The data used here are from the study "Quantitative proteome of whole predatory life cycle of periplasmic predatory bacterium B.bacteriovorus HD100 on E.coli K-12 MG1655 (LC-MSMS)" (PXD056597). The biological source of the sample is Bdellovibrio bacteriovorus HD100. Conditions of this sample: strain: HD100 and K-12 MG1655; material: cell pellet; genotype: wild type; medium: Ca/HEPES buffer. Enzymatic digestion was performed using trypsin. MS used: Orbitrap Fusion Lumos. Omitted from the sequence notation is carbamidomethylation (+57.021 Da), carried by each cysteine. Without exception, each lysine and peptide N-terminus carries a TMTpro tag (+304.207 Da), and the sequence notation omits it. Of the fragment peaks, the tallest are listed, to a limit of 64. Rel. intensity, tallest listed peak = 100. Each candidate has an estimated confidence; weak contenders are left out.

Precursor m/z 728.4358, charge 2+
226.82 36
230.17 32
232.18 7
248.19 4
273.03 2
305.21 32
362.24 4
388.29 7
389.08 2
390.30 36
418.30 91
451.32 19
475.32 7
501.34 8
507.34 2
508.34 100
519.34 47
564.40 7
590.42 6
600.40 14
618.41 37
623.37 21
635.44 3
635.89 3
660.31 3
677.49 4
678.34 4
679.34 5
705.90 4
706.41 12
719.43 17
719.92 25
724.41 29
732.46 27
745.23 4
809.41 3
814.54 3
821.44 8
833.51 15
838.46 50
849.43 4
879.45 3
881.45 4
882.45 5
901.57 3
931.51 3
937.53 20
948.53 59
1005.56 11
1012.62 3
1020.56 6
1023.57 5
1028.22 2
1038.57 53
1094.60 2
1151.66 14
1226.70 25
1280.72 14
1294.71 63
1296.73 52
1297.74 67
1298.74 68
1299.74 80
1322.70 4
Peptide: ITVNTDGK
Confidence: 99%
Modified residues: only the fixed ones
Chemical formula: C51[13C]14H112N12[15N]4O20
Calculated monoisotopic mass: 1454.8590 Da
Explained intensity: 57%
Cleavages seen: 7 of 7
Protein: Aminopeptidase N (pepN, Q6MK88)
Protein positions: 502-509
Measured neutral mass: 1454.857 Da
Stretches of unproven order: none
Assignments: y1 = 451.32 | y2 = 508.34 | y3 = 623.37 | y4 = 724.41 | y5 = 838.46 | y6 = 937.53 | y7 = 1038.57 | b1 = 418.30 | b2 = 519.34 | b3 = 618.41 | b4 = 732.46 | b5 = 833.51 | b6 = 948.53 | b7 = 1005.56 | y4-H2O = 706.41 | y5-NH3 = 821.44 | y7-H2O = 1020.56 | b2-H2O = 501.34 | b3-H2O = 600.40 | b6-NH3 = 931.51 | a1 = 390.30 | a3 = 590.42 | precursor-H2O^2 = 719.43 | precursor-NH3^2 = 719.92 | whole tag = 305.21